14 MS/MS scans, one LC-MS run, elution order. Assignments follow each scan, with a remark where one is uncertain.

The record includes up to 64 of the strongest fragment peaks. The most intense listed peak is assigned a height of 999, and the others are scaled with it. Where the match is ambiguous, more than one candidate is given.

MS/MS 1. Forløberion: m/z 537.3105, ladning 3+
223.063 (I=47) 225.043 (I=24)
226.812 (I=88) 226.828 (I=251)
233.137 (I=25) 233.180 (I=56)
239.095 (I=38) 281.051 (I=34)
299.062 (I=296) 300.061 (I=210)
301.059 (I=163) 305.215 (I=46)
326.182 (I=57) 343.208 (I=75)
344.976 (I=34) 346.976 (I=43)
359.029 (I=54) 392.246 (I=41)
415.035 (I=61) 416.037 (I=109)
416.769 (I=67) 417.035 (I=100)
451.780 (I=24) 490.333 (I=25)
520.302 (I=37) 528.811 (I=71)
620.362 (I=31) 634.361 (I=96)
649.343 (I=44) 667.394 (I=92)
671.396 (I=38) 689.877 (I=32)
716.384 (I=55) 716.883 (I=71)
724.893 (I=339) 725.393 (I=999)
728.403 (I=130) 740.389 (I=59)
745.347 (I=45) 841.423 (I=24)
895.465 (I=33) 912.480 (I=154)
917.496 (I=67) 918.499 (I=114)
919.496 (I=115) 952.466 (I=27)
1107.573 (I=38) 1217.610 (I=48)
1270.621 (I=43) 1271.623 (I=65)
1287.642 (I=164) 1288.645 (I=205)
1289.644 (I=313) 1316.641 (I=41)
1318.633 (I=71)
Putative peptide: (+304.21)-SQEEGK(+304.21)PAR
Confidence: 70%
Matched peaks: y3 = 343.208 | y5²⁺ = 416.769 | b1 = 392.246 | b2 = 520.302 | b3 = 649.343 | b6²⁺ = 634.361 | y3-NH3 = 326.182 | tag ion = 305.215

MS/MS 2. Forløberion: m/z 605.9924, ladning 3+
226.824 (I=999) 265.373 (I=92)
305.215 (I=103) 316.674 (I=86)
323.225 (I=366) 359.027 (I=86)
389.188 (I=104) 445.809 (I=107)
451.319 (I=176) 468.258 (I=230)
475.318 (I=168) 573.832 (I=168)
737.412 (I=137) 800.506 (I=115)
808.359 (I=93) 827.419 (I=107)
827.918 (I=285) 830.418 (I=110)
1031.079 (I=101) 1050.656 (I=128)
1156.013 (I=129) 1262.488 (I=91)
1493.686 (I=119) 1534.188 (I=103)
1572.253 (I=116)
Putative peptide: no reliable match

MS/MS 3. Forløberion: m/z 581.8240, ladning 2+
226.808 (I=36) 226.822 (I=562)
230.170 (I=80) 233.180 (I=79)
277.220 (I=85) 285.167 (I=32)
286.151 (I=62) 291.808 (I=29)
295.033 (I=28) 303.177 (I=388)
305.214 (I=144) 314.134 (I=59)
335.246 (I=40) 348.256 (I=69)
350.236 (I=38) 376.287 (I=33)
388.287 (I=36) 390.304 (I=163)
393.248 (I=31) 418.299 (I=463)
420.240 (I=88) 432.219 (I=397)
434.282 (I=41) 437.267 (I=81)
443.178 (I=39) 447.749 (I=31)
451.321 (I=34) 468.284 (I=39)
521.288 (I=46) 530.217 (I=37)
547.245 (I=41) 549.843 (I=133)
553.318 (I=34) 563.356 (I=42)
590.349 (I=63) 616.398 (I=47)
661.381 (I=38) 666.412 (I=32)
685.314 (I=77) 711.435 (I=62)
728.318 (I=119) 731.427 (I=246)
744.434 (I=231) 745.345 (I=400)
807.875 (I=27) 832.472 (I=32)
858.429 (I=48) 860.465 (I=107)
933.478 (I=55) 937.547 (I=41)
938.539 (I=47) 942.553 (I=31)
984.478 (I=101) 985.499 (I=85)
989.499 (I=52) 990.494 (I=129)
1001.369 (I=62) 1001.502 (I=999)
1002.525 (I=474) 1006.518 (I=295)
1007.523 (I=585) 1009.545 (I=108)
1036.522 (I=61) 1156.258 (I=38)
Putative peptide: (+304.21)-LPTDEQR
Confidence: 50%
Matched peaks: y2 = 303.177 | y3 = 432.219 | y4 = 547.245 | y6 = 745.345 | b1 = 418.299 | b3 = 616.398 | b4 = 731.427 | b5 = 860.465 | y2-H2O = 285.167 | y2-NH3 = 286.151 | y4-NH3 = 530.217 | y6-NH3 = 728.318 | a1 = 390.304 | a5 = 832.472 | internal-PTD = 314.134 | internal-PTDE = 443.178 | tag ion = 305.214

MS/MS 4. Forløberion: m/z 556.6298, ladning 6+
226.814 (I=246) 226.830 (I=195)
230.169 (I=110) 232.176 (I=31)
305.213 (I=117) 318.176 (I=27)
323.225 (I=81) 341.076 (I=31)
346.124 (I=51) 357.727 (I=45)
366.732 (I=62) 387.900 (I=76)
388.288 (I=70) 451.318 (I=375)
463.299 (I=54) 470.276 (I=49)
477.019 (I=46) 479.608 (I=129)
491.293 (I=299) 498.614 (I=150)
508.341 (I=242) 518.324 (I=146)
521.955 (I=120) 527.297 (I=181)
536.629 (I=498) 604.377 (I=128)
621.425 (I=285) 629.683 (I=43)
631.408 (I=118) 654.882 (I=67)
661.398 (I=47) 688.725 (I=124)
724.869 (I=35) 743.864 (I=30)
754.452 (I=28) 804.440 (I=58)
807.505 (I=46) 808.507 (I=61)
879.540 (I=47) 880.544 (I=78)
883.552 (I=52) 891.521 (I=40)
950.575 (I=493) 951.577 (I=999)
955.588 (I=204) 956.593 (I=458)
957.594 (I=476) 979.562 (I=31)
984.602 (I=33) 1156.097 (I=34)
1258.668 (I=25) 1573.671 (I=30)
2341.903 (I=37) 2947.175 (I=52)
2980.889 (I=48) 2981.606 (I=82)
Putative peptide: no confident match

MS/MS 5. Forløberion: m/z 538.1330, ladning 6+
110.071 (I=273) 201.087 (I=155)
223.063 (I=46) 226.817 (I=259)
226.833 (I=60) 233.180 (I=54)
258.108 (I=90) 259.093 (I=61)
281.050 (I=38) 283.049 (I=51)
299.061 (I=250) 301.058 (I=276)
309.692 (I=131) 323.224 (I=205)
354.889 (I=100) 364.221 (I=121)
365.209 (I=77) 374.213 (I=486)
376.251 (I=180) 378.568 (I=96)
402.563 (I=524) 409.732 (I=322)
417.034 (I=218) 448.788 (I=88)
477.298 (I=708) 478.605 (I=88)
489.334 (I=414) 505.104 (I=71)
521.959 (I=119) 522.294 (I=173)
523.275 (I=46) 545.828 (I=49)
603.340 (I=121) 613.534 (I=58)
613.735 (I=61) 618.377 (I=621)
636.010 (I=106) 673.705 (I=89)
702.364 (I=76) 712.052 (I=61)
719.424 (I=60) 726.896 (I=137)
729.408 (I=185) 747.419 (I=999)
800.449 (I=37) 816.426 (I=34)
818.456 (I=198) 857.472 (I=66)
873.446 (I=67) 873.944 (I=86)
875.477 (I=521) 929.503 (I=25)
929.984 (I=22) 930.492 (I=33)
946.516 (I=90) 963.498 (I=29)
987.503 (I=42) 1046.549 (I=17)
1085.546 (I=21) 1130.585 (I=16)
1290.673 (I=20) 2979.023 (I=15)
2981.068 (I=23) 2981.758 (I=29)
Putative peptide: unidentified

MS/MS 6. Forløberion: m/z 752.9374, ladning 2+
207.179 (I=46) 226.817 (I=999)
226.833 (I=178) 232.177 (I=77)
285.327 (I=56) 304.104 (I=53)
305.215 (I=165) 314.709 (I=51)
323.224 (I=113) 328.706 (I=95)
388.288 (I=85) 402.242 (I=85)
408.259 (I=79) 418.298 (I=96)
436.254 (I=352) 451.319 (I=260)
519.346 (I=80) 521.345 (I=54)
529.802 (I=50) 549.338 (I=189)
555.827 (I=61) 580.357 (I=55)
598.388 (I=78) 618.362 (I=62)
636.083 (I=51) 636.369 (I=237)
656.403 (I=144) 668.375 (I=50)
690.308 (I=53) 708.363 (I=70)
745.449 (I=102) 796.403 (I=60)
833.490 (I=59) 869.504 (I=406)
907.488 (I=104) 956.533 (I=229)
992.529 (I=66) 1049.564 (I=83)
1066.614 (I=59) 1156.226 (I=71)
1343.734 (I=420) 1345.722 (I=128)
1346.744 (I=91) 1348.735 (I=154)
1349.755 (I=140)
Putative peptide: (+304.21)-MISPSSFK(+304.21)
Confidence: 65%
Matched peaks: y1 = 451.319 | y2 = 598.388 | y5 = 869.504 | y6 = 956.533 | b1 = 436.254 | b2 = 549.338 | b3 = 636.369 | b6 = 907.488 | b3-H2O = 618.362 | a1 = 408.259 | a2 = 521.345 | tag ion = 305.215

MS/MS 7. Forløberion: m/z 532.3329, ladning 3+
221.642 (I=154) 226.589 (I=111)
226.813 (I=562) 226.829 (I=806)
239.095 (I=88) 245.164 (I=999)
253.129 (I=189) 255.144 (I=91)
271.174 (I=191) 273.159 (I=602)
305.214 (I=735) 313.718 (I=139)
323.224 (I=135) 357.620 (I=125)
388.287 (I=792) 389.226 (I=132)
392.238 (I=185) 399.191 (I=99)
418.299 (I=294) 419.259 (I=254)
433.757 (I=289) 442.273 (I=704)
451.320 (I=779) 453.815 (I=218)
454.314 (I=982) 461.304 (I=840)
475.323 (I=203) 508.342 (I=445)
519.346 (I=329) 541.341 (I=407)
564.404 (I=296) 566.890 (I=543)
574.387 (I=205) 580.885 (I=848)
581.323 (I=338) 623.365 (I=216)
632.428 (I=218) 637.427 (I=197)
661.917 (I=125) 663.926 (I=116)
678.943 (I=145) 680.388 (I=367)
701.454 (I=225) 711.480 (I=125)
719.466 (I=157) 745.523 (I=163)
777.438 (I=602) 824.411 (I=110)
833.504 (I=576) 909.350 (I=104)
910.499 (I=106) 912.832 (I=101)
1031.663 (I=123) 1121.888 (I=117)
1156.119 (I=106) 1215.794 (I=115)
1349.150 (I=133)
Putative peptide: (+304.21)-HVLETFLK(+304.21)
Confidence: 75%
Matched peaks: y1 = 451.320 | y2 = 564.404 | b1 = 442.273 | b1²⁺ = 221.642 | b2 = 541.341 | b2²⁺ = 271.174 | b4²⁺ = 392.238 | b5-H2O²⁺ = 433.757 | tag ion = 305.214

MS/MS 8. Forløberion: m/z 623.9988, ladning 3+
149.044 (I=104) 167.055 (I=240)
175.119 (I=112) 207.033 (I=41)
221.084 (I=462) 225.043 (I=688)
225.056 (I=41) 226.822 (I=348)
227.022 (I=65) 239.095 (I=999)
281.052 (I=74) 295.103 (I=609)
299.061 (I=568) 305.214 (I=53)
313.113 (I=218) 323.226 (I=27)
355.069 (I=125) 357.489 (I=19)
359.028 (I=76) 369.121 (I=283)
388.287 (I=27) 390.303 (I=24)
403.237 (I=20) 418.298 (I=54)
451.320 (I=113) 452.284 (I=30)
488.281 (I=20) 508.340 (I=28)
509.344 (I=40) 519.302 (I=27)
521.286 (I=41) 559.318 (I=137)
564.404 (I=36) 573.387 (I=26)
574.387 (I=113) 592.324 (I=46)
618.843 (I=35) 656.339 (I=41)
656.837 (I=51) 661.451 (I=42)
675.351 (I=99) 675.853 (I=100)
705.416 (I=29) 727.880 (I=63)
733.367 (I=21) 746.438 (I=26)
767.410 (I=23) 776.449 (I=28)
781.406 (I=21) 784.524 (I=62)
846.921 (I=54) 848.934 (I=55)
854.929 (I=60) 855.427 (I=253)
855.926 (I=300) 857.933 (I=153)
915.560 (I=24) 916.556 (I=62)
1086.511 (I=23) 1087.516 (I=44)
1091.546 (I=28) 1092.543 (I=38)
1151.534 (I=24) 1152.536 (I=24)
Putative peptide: unassigned

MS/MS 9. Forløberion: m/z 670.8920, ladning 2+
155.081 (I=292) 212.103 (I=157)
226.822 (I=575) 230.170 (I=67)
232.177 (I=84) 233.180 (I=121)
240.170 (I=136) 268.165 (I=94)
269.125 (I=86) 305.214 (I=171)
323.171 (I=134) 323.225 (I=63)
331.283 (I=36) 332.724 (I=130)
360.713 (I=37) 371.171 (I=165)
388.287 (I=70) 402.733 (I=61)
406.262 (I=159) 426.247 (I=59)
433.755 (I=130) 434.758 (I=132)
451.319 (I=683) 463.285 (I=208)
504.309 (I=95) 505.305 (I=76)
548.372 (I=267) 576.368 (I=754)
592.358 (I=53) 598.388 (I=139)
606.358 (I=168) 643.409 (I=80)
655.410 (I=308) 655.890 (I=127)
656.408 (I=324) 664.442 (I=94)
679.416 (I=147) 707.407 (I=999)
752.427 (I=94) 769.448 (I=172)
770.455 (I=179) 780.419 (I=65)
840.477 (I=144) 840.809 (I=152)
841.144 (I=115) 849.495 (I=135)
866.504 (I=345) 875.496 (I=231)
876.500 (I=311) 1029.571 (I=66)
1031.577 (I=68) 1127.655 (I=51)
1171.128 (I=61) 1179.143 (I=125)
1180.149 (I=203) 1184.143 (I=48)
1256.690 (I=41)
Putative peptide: not identified
A peptide near this m/z would explain some peaks: (+304.21)-TGLMPAPGLPNGFK(+304.21) (3+, m/z 670.06): y1 = 451.319 | b2 = 463.285 | b3 = 576.368 | y2 = 598.388 | y3 = 655.410 | b4 = 707.407 | y4 = 769.448 | y5 = 866.504 | b6 = 875.496 | b8 = 1029.571

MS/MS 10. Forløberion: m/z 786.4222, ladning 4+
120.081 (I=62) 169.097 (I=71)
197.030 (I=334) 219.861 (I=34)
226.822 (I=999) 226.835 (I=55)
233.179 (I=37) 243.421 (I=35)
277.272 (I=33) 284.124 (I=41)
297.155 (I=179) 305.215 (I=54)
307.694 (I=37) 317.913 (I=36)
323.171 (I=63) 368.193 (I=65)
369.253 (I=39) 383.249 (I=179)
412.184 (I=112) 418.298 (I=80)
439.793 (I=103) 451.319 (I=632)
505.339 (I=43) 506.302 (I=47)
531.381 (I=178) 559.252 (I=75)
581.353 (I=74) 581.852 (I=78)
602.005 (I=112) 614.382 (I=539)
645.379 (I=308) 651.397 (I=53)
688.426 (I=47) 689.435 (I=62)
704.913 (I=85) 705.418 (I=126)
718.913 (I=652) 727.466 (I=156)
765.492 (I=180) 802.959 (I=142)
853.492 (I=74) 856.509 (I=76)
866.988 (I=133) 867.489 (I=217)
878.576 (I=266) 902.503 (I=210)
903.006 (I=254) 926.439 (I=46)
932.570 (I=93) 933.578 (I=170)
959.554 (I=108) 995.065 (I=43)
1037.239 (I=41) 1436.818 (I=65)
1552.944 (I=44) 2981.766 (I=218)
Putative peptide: none found

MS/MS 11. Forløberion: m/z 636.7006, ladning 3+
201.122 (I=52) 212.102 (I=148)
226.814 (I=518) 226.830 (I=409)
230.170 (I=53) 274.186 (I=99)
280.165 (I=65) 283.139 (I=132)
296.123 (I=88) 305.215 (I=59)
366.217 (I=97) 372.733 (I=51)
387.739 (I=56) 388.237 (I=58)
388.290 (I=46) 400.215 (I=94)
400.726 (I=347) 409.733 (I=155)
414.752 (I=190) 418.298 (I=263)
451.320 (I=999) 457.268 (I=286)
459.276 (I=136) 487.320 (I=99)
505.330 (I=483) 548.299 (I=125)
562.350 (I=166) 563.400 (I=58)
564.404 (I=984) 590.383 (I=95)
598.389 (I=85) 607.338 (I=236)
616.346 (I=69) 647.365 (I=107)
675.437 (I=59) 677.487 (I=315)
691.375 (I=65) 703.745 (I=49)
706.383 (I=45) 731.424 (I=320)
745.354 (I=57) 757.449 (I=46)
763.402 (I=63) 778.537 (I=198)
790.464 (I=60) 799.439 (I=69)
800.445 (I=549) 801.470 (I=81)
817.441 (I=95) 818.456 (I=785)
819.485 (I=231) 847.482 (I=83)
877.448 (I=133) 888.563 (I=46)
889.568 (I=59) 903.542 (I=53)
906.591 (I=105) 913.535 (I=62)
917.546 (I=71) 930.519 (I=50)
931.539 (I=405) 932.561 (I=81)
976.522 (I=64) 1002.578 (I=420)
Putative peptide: (+304.21)-VTGISGIVNGFIGDVR
Confidence: 90%
Formula: C79[13C]7H143N21[15N]2O25 | Precursor error: -0.1 ppm | Source protein: Uncharacterized protein (Bd1303, Q6MNF4) | Species: Bdellovibrio bacteriovorus
Matched peaks: y2 = 274.186 | y5²⁺ = 280.165 | y6 = 706.383 | y7 = 763.402 | y8 = 877.448 | y9 = 976.522 | b2 = 505.330 | b3 = 562.350 | b4 = 675.437 | b6 = 819.485 | b7 = 932.561 | b2-H2O = 487.320 | b6-H2O = 801.470 | tag ion = 305.215
Likely also present: (+304.21)-ISPESLAQTLLK(+304.21) (3+, m/z 636.73): y1 = 451.320 | y2 = 564.404 | y3 = 677.487 | b4 = 731.424 | y4 = 778.537 | b5 = 818.456 | y5 = 906.591 | b6 = 931.539 | b7 = 1002.578

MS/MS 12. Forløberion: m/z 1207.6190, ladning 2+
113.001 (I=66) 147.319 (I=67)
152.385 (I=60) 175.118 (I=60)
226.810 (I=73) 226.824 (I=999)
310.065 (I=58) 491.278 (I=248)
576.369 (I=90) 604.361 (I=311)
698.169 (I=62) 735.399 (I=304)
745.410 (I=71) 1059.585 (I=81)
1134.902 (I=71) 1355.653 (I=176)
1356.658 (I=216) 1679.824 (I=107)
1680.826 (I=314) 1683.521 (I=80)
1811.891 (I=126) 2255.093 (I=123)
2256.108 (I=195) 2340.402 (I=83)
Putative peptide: (+304.21)-GEIMPNIPQMSAFWYAVR
Confidence: 90%
Formula: C105[13C]7H169N25[15N]2O28S2 | Precursor error: -0.5 ppm | Source protein: Maltose/maltodextrin-binding periplasmic protein (malE, P0AEX9) | Species: Escherichia coli
Matched peaks: y1 = 175.118 | y11 = 1355.653 | y14 = 1679.824 | b2 = 491.278 | b3 = 604.361 | b4 = 735.399 | b7 = 1059.585 | a3 = 576.369 | y11+i = 1356.658

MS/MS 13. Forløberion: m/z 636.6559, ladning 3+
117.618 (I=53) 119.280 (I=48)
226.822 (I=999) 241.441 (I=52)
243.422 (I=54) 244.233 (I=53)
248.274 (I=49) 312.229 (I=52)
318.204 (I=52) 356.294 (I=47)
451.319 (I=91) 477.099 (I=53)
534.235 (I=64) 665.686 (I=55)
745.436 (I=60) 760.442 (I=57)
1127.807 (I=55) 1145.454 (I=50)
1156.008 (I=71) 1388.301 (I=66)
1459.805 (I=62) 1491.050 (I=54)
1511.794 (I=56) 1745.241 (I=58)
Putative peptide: not identified

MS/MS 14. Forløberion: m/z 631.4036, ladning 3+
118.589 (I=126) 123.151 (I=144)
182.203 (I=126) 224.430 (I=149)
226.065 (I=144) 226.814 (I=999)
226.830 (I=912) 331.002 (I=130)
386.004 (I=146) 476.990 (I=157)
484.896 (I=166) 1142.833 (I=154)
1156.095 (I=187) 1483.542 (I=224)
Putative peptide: unassigned

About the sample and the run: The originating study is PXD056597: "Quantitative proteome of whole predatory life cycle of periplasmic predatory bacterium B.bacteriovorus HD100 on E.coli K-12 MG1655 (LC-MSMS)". This one is from Bdellovibrio bacteriovorus HD100. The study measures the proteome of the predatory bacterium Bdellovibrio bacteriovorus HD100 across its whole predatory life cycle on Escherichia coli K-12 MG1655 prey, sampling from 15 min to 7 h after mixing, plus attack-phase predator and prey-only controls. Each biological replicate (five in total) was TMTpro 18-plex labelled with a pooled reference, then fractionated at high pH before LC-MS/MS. The sample: strain: HD100 and K-12 MG1655; material: cell pellet; genotype: wild type; medium: Ca/HEPES buffer. The protease used was trypsin. Acquisition was done on Orbitrap Fusion Lumos.